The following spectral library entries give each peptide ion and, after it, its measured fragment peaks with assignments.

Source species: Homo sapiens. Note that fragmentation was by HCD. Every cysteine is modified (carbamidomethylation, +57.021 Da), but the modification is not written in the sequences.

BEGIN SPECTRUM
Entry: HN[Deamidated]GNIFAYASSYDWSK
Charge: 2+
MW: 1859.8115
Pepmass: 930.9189
(110.072,100) = immonium H
(119.050,10)
(120.082,15) = immonium F
(123.577,6)
(129.103,56) = y1-H2O
(130.066,14)
(130.087,21) = y1-NH3
(136.068,9)
(136.076,91) = immonium Y
(138.067,8)
(141.103,6)
(143.080,8)
(147.114,22) = y1
(156.077,17)
(159.093,44) = immonium W
(164.083,7)
(168.908,7)
(169.097,9)
(179.465,6)
(194.407,9)
(207.115,9)
(213.087,9)
(226.119,14)
(234.145,44) = y2
(237.536,8)
(253.094,35) = b2
(265.867,10)
(287.102,11) = internal N[Deamidated]GN
(325.744,9)
(334.465,9)
(341.146,10)
(376.157,12)
(395.229,11)
(420.226,59) = y3
(497.545,9)
(519.235,16) = b5-H2O
(535.254,18) = y4
(537.238,17) = b5
(684.310,24) = b6
(709.652,15)
(755.347,20) = b7
(785.352,15) = y6
(872.384,35) = y7
(943.417,19) = y8
(1106.487,20) = y9
(1177.533,19) = y10
(1216.554,14)
(1217.556,16)
(1324.598,20) = y11
(1866.309,16)
END SPECTRUM
Estimated confidence: almost certain